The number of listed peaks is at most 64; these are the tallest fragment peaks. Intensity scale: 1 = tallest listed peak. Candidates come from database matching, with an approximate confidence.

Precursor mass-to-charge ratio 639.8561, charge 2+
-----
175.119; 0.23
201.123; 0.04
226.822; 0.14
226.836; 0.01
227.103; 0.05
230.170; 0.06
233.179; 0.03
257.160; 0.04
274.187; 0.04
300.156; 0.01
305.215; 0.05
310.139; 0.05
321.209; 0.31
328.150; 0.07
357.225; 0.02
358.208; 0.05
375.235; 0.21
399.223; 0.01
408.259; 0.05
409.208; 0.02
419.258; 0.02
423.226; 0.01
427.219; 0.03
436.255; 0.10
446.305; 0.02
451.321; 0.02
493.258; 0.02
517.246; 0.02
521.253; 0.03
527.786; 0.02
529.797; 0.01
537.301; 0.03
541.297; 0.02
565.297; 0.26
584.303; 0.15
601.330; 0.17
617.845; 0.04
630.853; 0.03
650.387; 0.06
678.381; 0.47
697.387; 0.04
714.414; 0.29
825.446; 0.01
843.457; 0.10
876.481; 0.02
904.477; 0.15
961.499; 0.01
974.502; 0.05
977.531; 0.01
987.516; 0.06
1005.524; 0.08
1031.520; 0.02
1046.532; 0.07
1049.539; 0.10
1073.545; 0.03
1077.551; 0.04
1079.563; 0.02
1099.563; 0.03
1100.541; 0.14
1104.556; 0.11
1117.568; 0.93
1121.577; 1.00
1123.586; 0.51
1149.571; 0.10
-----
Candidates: {"(tmtpro)-MELPETVR": "99%"}
PTMs: a TMTpro tag on the N-terminus
Chemical formula: C49[13C]7H96N12[15N]2O17S
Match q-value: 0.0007
Protein's organism: Bdellovibrio bacteriovorus
Identified fragments: 175.119 [y_1], 257.160 [y_2-NH3], 274.187 [y_2], 305.215 [cleaved tag], 310.139 [int. PET-H2O], 328.150 [int. PET], 357.225 [y_3-H2O], 358.208 [y_3-NH3], 375.235 [y_3], 408.259 [a_1], 427.219 [int. PETV], 436.255 [b_1], 537.301 [a_2], 565.297 [b_2], 584.303 [y_5-NH3], 601.330 [y_5], 630.853 [parent-H2O++], 650.387 [a_3], 678.381 [b_3], 697.387 [y_6-NH3], 714.414 [y_6], 825.446 [y_7-H2O], 843.457 [y_7], 876.481 [a_5], 904.477 [b_5], 977.531 [a_6], 987.516 [b_6-H2O], 1005.524 [b_6]

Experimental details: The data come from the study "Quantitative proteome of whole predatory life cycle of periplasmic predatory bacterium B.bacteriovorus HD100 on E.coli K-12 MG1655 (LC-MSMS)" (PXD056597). The sample was sourced from Bdellovibrio bacteriovorus HD100. The digest was prepared with trypsin. Instrument = Orbitrap Fusion Lumos.